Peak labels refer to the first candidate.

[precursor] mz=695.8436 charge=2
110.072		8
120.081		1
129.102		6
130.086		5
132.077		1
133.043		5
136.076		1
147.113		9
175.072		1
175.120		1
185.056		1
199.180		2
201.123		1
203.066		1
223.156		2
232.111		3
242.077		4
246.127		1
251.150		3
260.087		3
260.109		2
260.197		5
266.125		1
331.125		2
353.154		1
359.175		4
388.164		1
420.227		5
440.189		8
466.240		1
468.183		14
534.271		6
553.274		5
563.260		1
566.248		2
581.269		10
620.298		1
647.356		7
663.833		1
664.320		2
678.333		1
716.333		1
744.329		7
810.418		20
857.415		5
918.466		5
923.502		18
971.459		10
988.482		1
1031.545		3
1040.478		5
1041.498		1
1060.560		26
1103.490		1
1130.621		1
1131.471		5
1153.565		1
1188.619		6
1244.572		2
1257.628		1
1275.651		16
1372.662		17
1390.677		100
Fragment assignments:
m/z 147.113: y1
m/z 260.197: y2
m/z 420.227: y3
m/z 534.271: y4
m/z 647.356: y5
m/z 810.418: y6
m/z 923.502: y7
m/z 1060.560: y8
m/z 1188.619: y10
m/z 1275.651: y11
m/z 203.066: b2
m/z 260.087: b3
m/z 331.125: b4
m/z 468.183: b5
m/z 581.269: b6
m/z 744.329: b7
m/z 857.415: b8
m/z 971.459: b9
m/z 566.248: b10(2+)
m/z 1244.572: b11
m/z 129.102: y1-H2O
m/z 130.086: y1-NH3
m/z 185.056: b2-H2O
m/z 242.077: b3-H2O
m/z 563.260: b6-H2O
m/z 175.072: a2
m/z 440.189: a5
m/z 553.274: a6
m/z 716.333: a7
m/z 1390.677: prec
m/z 223.156: int HL-CO
m/z 251.150: int HL
m/z 266.125: int GAH
m/z 353.154: int SGAH
m/z 388.164: int LNC(cam)
m/z 110.072: Imm-H
m/z 133.043: Imm-C(cam)
m/z 136.076: Imm-Y
Match: DSGAHLYLNC(cam)LK
Estimated confidence: 99%
Modified residues: carbamidomethylation on C10 | Formula: C60H95N17O19S | Calculated monoisotopic mass: 1389.6711 Da | Mass error: +1.1 ppm | Intensity explained: 83% | Bond coverage: 11 of 11 | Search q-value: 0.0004 | Measured neutral mass: 1389.673 Da | Residues the ladder does not order: none

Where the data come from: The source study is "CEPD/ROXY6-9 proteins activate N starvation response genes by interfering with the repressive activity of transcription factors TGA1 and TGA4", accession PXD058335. Species of origin: Arabidopsis thaliana. Proximity labeling (TurboID) was used to identify proteins near the glutaredoxin-like protein ROXY9/CEPD in Arabidopsis roots, to understand how CEPDs activate nitrogen starvation response genes through TGA1/TGA4 transcription factors. Roots from UBQ10:HA2-TurboID-ROXY9 lines (cepd quadruple mutant background) and a UBQ10:HA2-TurboID control line, grown under full-nutrition or full-to-low nitrogen transfer regimes, were biotin-labeled in 4 independent experiments. Digestion of the proteins employed trypsin. Note that the instrument was Q Exactive HF. Multiply charged fragments may be listed at their singly charged m/z, since the data were charge-deconvoluted.